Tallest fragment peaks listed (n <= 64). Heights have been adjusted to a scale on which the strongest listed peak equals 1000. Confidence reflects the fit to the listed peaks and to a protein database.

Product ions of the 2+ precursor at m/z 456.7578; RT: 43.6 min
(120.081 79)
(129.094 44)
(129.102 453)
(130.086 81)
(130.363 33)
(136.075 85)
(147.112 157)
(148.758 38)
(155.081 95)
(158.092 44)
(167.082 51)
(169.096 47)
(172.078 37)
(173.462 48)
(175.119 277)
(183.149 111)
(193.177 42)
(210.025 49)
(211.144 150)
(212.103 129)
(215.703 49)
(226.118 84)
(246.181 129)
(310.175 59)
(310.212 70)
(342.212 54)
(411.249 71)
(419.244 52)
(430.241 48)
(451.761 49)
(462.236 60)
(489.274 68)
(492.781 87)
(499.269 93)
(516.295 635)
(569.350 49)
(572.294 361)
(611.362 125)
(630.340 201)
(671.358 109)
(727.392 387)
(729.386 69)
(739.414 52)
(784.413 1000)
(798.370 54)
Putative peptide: KGPNPLMR
P(correct): 99%
Modified residues: none
Precursor mass error: -0.1 ppm
Explained intensity: 53%
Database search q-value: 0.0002
Taxon: Homo sapiens
Identified fragments: 784.413 y7+ | 516.295 y4+ | 727.392 y6+ | 175.119 y1+ | 630.340 y5+ | 211.144 int PL | 212.103 int PN | 183.149 int PL-CO | 155.081 int GP | 499.269 y4-NH3+ | 419.244 y3+ | 169.096 b2-NH3+ | 158.092 y1-NH3+

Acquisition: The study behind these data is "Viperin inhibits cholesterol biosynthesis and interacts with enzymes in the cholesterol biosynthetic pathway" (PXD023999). Organism of origin: Homo sapiens. Peptides were produced with trypsin as the protease. The measurements used Orbitrap Fusion as the mass spectrometer and HCD for fragmentation.